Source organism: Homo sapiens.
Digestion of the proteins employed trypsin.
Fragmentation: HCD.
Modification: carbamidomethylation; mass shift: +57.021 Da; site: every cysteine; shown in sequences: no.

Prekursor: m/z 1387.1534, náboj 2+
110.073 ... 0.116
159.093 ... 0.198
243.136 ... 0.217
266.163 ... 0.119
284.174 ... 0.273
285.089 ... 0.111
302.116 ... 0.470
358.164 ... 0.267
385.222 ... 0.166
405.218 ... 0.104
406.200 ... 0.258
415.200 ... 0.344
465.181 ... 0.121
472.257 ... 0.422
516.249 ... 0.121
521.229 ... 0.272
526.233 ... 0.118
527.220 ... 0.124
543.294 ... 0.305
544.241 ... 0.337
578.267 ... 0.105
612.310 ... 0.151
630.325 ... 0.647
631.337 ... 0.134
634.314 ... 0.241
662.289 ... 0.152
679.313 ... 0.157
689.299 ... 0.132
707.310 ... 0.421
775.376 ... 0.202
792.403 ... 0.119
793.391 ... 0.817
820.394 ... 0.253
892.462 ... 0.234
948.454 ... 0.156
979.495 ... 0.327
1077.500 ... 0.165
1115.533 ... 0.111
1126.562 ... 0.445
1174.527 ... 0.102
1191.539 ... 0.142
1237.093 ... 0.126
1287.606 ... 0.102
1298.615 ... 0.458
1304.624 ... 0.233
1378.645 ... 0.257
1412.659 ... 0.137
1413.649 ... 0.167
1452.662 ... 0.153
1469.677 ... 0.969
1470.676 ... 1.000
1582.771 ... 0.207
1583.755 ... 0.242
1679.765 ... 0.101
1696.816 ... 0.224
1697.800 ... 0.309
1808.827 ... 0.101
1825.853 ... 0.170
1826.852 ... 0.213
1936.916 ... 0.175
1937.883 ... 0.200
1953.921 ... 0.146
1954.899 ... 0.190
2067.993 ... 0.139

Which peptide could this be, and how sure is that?
1. WDLEYLQENIGNGDFSVYSASTHK: confident

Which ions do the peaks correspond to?
y2 = 284.174; y3 = 385.222; y4 = 472.257; y5 = 543.294; y6 = 630.325; y7 = 793.391; y8 = 892.462; y9 = 979.495; y10 = 1126.562; y12 = 1298.615; y13 = 1412.659; y14 = 1469.677; y15 = 1582.771; y16 = 1696.816; y17 = 1825.853; y18 = 1953.921; y20(2+) = 1115.533; b2 = 302.116; b3 = 415.200; b4 = 544.241; b5 = 707.310; b6 = 820.394; b7 = 948.454; b8 = 1077.500; b9 = 1191.539; b10 = 1304.624; y2-18 = 266.163; y6-18 = 612.310; y7-18 = 775.376; y14-17 = 1452.662; y16-17 = 1679.765; y17-17 = 1808.827; b4-18 = 526.233; b5-18 = 689.299; b9-17 = 1174.527; b10-17 = 1287.606; a4 = 516.249; a5 = 679.313; a6 = 792.403; prec-17(2+) = 1378.645; internal-LE = 243.136; internal-DLE = 358.164; internal-YLQ = 405.218; internal-LEY = 406.200; internal-DLEY = 521.229; immonium H = 110.073; immonium W = 159.093; y14 M+1 = 1470.676; y17 M+1 = 1826.852

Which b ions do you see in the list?
b2, b3, b4, b5, b6, b7, b8, b9 and b10.

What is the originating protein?
Hypoxia-inducible factor 1-alpha inhibitor (HIF1AN, Q9NWT6), residues 76 to 99.

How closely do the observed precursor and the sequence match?
That is an error of +9.2 ppm, since the calculated m/z is 1387.1406.

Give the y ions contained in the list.
y2, y3, y4, y5, y6, y7, y8, y9, y10, y12, y13, y14, y15, y16, y17, y18 and y20.